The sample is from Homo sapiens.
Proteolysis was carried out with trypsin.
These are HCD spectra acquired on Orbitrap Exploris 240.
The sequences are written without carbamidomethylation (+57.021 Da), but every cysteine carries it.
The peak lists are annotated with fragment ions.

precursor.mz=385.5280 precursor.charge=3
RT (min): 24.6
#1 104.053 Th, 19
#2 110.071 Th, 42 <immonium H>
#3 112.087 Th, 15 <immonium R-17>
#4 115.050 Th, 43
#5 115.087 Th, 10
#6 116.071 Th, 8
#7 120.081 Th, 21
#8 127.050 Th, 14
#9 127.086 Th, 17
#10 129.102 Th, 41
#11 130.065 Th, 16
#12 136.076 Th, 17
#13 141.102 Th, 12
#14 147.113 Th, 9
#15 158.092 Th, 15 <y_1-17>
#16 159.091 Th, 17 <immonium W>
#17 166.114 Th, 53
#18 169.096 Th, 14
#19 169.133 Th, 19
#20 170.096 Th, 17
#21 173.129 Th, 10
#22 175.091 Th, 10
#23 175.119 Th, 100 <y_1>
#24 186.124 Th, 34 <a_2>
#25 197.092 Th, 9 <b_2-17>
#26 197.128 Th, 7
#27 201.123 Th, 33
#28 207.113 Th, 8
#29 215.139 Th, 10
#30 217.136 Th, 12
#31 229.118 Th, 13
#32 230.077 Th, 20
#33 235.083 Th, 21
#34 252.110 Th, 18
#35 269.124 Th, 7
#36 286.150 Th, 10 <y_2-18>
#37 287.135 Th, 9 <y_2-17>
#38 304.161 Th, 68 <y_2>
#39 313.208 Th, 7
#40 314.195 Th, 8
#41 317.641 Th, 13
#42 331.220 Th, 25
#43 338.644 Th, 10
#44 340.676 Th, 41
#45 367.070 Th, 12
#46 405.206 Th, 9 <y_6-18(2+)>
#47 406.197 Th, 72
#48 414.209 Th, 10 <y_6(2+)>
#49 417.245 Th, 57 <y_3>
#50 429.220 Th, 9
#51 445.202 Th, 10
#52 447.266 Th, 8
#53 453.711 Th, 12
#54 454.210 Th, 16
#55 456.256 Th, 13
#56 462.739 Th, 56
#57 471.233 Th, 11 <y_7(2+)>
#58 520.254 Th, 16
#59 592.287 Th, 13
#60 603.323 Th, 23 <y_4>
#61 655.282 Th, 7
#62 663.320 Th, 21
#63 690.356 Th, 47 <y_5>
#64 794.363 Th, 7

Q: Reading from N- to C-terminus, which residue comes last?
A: Arginine, written R.

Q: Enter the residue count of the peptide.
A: 9 amino acid residues.

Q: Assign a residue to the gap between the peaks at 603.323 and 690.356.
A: The distance between the peaks is 87.033, which fits the residue mass of serine (S), 87.032.

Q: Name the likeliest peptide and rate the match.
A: NVNHSWIER
Conf.: 99%

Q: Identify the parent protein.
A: La-related protein 7 (LARP7, Q4G0J3), residues 135 to 143.